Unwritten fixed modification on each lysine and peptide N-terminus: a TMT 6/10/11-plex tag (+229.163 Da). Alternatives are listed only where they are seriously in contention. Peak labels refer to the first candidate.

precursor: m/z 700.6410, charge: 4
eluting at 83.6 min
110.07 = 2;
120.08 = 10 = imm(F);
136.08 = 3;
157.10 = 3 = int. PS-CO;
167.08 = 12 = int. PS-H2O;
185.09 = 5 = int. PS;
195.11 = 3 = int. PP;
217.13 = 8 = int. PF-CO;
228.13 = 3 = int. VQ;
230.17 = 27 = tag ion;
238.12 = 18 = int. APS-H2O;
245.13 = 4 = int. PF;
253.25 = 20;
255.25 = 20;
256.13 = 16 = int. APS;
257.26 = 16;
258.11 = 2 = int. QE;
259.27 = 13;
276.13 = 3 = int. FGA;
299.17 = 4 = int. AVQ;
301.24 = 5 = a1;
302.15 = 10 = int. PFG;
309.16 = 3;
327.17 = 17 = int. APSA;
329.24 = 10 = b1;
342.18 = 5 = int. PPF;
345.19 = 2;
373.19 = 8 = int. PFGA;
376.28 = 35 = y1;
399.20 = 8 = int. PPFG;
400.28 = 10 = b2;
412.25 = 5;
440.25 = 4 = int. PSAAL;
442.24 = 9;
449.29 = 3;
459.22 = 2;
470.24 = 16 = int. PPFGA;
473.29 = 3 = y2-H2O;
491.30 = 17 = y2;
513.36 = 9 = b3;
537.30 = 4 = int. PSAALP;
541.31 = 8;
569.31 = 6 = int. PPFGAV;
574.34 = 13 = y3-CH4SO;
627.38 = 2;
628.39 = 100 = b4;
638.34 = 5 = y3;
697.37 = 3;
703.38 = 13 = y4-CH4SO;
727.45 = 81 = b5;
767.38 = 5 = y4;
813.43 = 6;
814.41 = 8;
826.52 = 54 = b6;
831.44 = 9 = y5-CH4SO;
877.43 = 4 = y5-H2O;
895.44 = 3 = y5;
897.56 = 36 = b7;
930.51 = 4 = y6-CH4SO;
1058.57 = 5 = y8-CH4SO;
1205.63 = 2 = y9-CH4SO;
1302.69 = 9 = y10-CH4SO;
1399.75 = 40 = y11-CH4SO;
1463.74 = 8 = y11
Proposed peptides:
1. VALDVVAPSAALPPFGAVQEM[Oxidation]DK [very strong]
Modifications: oxidation on M21; Calculated mass: 2798.5294 Da; Explained intensity: 84%; Cleavages seen: 13 of 22; Observed mass: 2798.535 Da

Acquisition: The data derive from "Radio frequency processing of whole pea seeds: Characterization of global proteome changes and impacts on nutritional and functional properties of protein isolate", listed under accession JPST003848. The analysed material came from Lathyrus oleraceus subsp. oleraceus. Proteins were proteolysed with trypsin. Note that the instrument was Q Exactive.